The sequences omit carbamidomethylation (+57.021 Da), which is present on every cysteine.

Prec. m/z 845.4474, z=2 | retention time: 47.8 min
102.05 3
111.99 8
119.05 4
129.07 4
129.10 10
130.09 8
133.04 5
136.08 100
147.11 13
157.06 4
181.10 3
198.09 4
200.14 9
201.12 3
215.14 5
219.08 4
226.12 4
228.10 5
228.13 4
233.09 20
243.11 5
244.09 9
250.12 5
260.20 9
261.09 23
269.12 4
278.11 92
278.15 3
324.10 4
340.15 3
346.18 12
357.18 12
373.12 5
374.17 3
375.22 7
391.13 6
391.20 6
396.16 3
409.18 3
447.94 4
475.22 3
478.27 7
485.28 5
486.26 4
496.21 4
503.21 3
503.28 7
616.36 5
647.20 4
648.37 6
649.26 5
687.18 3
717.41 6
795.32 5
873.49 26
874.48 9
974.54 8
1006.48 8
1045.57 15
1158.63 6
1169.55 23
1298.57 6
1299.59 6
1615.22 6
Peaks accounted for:
147.11: y1 +K
278.15: y2 +M
478.27: y4 +SL
648.37: y6 +GL
873.49: y8 +PQ
974.54: y9 +T
1045.57: y10 +A
1158.63: y11 +L
129.10: y1-H2O
130.09: y1-NH3
157.06: b2-H2O
228.10: b3-H2O
Match: SSAGGTALATPQGLSLMK 0.90
Modifications: none | Chemical formula: C71H124N20O25S | Calculated monoisotopic mass: 1688.8767 Da | Matched intensity: 18% | Bonds covered: 8 of 17 | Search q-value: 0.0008 | Protein: Outer membrane lipoprotein carrier protein LolA (TPE_0977, S5ZZ41) | Location: 135-152 | Neutral mass: 1688.880 Da
Looks chimeric with: YNIEYCETLQDIK [z=2] - y2 260.20, b2 278.11, y3 375.22, b3 391.20, y4 503.28, y6 717.41, y8 1006.48, y9 1169.55

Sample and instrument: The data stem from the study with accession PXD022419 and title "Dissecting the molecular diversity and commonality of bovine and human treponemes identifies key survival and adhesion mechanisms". Recorded for this sample: organism: Treponema pedis; material: cell pellet. Protein cleavage by trypsin. Mass spectrometer: Q Exactive.